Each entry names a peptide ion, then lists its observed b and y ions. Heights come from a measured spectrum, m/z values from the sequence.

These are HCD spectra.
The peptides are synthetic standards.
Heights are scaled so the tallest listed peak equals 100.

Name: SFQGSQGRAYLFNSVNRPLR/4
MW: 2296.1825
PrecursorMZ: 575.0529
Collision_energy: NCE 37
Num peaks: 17
175.119 18 y(1)
235.108 11 b(2)
271.182 1 y(4)(2+)
363.166 1 b(3)
385.256 7 y(3)
421.254 6 y(7)(2+)
478.275 7 y(8)(2+)
551.809 10 y(9)(2+)
554.978 7 y(14)(3+)
597.664 4 y(15)(3+)
608.352 9 y(10)(2+)
626.675 6 y(16)(3+)
645.682 74 y(17)(3+)
688.368 100 y(18)(3+)
689.883 6 y(11)(2+)
725.402 11 y(12)(2+)
939.508 3 y(16)(2+)

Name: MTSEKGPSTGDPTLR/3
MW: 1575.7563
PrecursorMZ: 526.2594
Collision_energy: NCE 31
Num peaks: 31
175.119 11 y(1)
233.095 24 b(2)
243.655 19 y(4)(2+)
288.203 2 y(2)
289.136 1 b(5)(2+)
301.169 1 y(5)(2+)
366.173 1 b(7)(2+)
380.203 1 y(7)(2+)
389.251 4 y(3)
409.689 1 b(8)(2+)
449.170 1 b(4)
472.246 3 y(9)(2+)
486.303 100 y(4)
500.757 2 y(10)(2+)
546.237 1 b(11)(2+)
564.804 28 y(11)(2+)
577.265 1 b(5)
601.330 6 y(5)
629.325 8 y(12)(2+)
634.286 3 b(6)
658.352 16 y(6)
672.841 63 y(13)(2+)
723.365 65 y(14)(2+)
759.400 7 y(7)
818.371 2 b(8)
846.432 5 y(8)
943.484 17 y(9)
1000.506 33 y(10)
1091.467 1 b(11)
1128.601 1 y(11)
1188.520 1 b(12)

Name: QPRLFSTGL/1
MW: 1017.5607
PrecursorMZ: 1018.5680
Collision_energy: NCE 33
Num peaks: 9
226.119 5 b(2)
382.220 33 b(3)
495.304 14 b(4)
637.356 8 y(6)
642.372 12 b(5)
793.457 100 y(7)
830.452 9 b(7)
887.473 60 b(8)
890.509 21 y(8)

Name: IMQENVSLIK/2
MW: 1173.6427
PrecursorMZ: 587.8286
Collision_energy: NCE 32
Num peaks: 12
147.113 70 y(1)
245.132 38 b(2)
260.197 32 y(2)
373.190 14 b(3)
373.281 10 y(3)
460.313 53 y(4)
531.287 26 y(9)(2+)
559.381 11 y(5)
673.424 31 y(6)
802.467 61 y(7)
930.525 100 y(8)
1061.566 40 y(9)

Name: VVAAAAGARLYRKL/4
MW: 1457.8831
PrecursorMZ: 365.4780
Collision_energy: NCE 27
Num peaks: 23
132.102 1 y(1)
199.144 9 b(2)
260.197 1 y(2)
270.181 2 b(3)
326.207 1 y(8)(3+)
341.218 1 b(4)
349.886 1 y(9)(3+)
373.565 1 y(10)(3+)
397.244 1 y(11)(3+)
400.572 1 b(12)(3+)
412.255 1 b(5)
420.923 1 y(12)(3+)
424.777 1 y(6)(2+)
460.295 1 y(7)(2+)
483.293 1 b(6)
488.806 22 y(8)(2+)
524.325 41 y(9)(2+)
559.843 100 y(10)(2+)
579.361 1 y(4)
595.362 63 y(11)(2+)
600.354 1 b(12)(2+)
630.880 24 y(12)(2+)
692.445 1 y(5)

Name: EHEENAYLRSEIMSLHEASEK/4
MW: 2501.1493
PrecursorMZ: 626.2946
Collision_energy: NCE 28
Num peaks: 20
147.113 33 y(1)
267.109 50 b(2)
350.667 45 y(6)(2+)
363.187 5 y(3)
396.151 8 b(3)
407.209 6 y(7)(2+)
434.225 12 y(4)
563.267 43 y(5)
637.308 10 y(11)(2+)
647.304 9 b(16)(3+)
659.995 7 y(17)(3+)
679.802 8 b(11)(2+)
690.318 5 b(17)(3+)
700.326 54 y(6)
703.009 32 y(18)(3+)
736.344 26 b(12)(2+)
746.023 100 y(19)(3+)
758.875 8 y(13)(2+)
786.022 11 b(20)(3+)
900.442 11 y(8)

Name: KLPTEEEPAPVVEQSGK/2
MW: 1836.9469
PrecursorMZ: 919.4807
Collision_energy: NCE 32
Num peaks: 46
147.113 4 y(1)
204.134 9 y(2)
242.186 7 b(2)
291.166 21 y(3)
339.239 1 b(3)
419.225 15 y(4)
422.232 2 y(8)(2+)
440.287 1 b(4)
462.737 1 b(8)(2+)
498.256 1 b(9)(2+)
506.277 2 y(10)(2+)
546.782 3 b(10)(2+)
548.267 27 y(5)
569.329 3 b(5)
596.316 2 b(11)(2+)
645.851 1 b(12)(2+)
647.336 20 y(6)
698.372 3 b(6)
699.841 1 y(13)(2+)
710.372 1 b(13)(2+)
746.404 2 y(7)
750.365 1 y(14)(2+)
774.401 1 b(14)(2+)
798.891 59 y(15)(2+)
817.917 1 b(15)(2+)
827.415 13 b(7)
843.457 45 y(8)
846.428 1 b(16)(2+)
855.433 9 y(16)(2+)
914.494 7 y(9)
924.467 1 b(8)
995.504 10 b(9)
1011.547 100 y(10)
1092.557 1 b(10)
1140.589 15 y(11)
1191.626 6 b(11)
1269.632 12 y(12)
1290.694 5 b(12)
1398.675 8 y(13)
1419.737 4 b(13)
1499.722 6 y(14)
1547.795 2 b(14)
1596.775 14 y(15)
1634.827 1 b(15)
1691.849 1 b(16)
1709.859 2 y(16)

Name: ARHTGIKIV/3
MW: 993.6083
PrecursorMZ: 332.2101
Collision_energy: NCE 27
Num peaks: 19
118.086 54 y(1)
183.106 21 b(3)(2+)
228.146 26 b(2)
231.170 9 y(2)
233.630 10 b(4)(2+)
262.140 12 b(5)(2+)
315.713 1 y(6)(2+)
318.682 6 b(6)(2+)
359.265 10 y(3)
365.204 45 b(3)
382.730 44 b(7)(2+)
439.272 49 b(8)(2+)
466.252 2 b(4)
472.349 3 y(4)
523.274 31 b(5)
529.371 10 y(5)
630.419 3 y(6)
636.358 100 b(6)
764.453 24 b(7)